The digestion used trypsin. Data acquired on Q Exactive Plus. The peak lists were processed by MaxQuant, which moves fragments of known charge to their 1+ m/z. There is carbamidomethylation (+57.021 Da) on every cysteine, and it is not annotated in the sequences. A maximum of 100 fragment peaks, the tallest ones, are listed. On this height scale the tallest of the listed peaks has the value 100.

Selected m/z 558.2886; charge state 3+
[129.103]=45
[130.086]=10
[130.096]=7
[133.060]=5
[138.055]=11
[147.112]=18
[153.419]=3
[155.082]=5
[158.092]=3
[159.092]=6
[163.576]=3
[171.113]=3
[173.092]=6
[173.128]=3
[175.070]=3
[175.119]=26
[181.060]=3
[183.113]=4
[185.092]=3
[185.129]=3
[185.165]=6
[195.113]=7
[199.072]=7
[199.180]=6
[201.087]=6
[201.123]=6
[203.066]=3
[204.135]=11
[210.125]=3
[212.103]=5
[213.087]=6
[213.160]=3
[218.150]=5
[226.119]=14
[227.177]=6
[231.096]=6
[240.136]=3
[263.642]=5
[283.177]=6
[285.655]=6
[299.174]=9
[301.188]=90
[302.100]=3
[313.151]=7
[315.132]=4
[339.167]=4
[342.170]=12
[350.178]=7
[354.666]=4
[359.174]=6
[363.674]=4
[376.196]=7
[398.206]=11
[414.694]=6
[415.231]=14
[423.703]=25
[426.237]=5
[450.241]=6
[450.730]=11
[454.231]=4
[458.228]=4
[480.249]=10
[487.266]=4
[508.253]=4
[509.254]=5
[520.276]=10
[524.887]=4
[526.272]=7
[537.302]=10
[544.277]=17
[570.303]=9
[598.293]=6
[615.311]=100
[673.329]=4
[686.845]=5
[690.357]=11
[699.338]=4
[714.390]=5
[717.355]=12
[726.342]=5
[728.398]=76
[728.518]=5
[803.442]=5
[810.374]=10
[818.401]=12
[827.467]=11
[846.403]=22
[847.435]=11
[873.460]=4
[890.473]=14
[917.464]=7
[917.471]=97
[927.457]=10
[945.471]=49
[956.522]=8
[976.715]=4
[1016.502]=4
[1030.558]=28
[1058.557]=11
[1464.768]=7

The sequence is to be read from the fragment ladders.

A precursor at m/z 558.2886 with charge 3+ means a neutral mass of 1671.844 Da.

From the C-terminus, the y series, with water plus one proton (19.018) as its origin:
y1 147.112: +128.094 = K
y2 204.135: +57.023 = G
y3 301.188: +97.053 = P
y4 415.231: +114.043 = N
y5 544.277: +129.046 = E
y6 615.311: +71.034 = A
y7 728.398: +113.087 = L/I
y8 827.467: +99.069 = V
y9 956.522: +129.055 = E
Last y -> MH+ (whole peptide): 716.33 = a stretch that the mass alone does not identify

b ions read from the N-terminal end; the starting point is a proton (1.007):
b(n) 359.174: +358.167 = a stretch that the mass alone does not identify
b(n) 487.266: +128.092 = K
b(n) 717.355: +230.089 = tentatively E + T, or M + V, order unknown
b(n) 846.403: +129.048 = E
b(n) 945.471: +99.068 = V
b(n) 1058.557: +113.086 = L/I

Reading, N- to C-terminus: <gap 358.167>K<gap 230.089>EVLAENPGK (unresolved stretches are given as masses). L = Leu or Ile.

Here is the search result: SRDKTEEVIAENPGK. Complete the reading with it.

- SRD: calculated 358.160, observed 358.167
- TE: calculated 230.090, observed 230.089
Its calculated mass is 1671.843 Da, and the precursor gives 1671.844.

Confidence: firm, 99%
Marked peaks: y(6) (615.311) | a(8) (917.471) | y(3) (301.188) | y(7) (728.398) | b(8) (945.471) | y(1)-H2O (129.103) | a(9) (1030.558) | b(7)++ (423.703) | b(7) (846.403) | y(1) (147.112) | y(5) (544.277) | y(4) (415.231) | b(6) (717.355) | a(7) (818.401) | b(9) (1058.557) | y(8) (827.467) | y(2) (204.135) | y(4)-NH3 (398.206) | y(1)-NH3 (130.086) | b(8)-H2O (927.457) | b(5)-H2O (570.303) | y(9) (956.522) | b(6)-H2O++ (350.178) | y(5)-H2O (526.272) | b(5)-H2O++ (285.655) | int(VI-CO) (185.165) | b(7)-H2O++ (414.694) | y(6)-NH3 (598.293) | int(AE-CO) (173.092) | int(AE) (201.087) | y(3)-H2O (283.177) | b(3) (359.174) | int(PG) (155.082) | b(12)++ (686.845) | int(NP) (212.103) | int(AEN) (315.132) | b(6)-H2O (699.338) | b(4) (487.266) | int(IA) (185.129) | int(VI) (213.160)